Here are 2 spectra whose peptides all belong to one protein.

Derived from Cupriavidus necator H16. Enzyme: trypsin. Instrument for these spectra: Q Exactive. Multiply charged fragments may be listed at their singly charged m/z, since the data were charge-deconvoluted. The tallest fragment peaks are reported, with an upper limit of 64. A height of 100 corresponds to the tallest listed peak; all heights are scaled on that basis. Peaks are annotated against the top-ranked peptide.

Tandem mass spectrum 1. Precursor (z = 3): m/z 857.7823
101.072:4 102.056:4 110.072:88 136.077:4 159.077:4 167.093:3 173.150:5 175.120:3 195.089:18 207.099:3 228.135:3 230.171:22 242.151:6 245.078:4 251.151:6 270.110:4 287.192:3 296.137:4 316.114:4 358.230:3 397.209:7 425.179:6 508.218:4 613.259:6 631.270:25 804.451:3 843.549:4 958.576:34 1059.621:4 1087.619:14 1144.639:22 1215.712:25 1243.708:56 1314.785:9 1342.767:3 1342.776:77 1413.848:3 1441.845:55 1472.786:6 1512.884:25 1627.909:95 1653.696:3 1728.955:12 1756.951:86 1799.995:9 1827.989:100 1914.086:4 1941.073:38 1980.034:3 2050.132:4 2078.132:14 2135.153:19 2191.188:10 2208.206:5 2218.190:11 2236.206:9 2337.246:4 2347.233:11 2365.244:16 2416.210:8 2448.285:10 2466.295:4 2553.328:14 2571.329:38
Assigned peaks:
  102.06 immonium E
  110.07 immonium H
  159.08 internal GT
  167.09 internal HG-CO
  195.09 internal HG
  207.10 y2
  230.17 cleaved tag
  245.08 internal DE
  251.15 internal LH
  287.19 b1
  296.14 internal HGT
  316.11 internal ADE
  358.23 b2
  425.18 internal HGTE
  613.26 y6-H2O
  631.27 y6
  843.55 b5
  958.58 b6
  1059.62 a7
  1087.62 b7
  1144.64 b8
  1215.71 a9
  1243.71 b9
  1314.79 a10
  1342.78 b10
  1413.85 a11
  1441.85 b11
  1512.88 b12
  1627.91 b13
  1728.96 a14
  1756.95 b14
  1800.00 a15
  1827.99 b15
  1941.07 b16
  2050.13 a17
  2078.13 b17
  2135.15 b18
  2208.21 a19
  2218.19 b19-H2O
  2236.21 b19
  2337.25 a20
  2347.23 b20-H2O
  2365.24 b20
  2448.29 b21-H2O
  2466.30 b21
  2571.33 precursor
Candidate: [+229.1629]-GAAGK[+229.1629]DEGVVVADEALHGTETS
Confidence: 0.99
Next best: none

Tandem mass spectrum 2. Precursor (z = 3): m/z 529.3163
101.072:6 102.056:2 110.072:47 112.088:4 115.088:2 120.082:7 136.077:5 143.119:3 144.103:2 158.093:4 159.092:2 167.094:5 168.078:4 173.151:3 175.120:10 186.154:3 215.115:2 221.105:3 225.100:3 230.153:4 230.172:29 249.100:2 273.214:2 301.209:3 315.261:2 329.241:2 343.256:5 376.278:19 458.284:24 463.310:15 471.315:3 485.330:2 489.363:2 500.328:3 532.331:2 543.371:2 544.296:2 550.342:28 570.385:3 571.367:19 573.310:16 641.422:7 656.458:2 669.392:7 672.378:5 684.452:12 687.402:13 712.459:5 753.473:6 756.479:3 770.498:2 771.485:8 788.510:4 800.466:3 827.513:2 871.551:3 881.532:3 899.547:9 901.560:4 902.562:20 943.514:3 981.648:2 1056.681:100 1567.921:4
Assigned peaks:
  101.07 immonium Q
  110.07 immonium H
  225.10 internal HS
  230.17 cleaved tag
  315.26 a1
  343.26 b1
  376.28 y1
  458.28 b2
  463.31 y2
  532.33 y3-H2O
  543.37 a3
  550.34 y3
  571.37 b3
  656.46 a4
  669.39 y4-H2O
  684.45 b4
  687.40 y4
  753.47 b5-H2O
  771.49 b5
  871.55 a6
  881.53 b6-H2O
  899.55 b6
Candidate: [+229.1629]-LDLLSQHSSK[+229.1629]
Confidence: 0.99
Next best: none

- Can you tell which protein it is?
  Catalase-peroxidase (katG, Q0K815).

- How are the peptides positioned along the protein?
  LDLLSQHSSK (29-38), GAAGKDEGVVVADEALHGTETS (199-220).

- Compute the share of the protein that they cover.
  The covered part amounts to 32 of 751 residues (4%).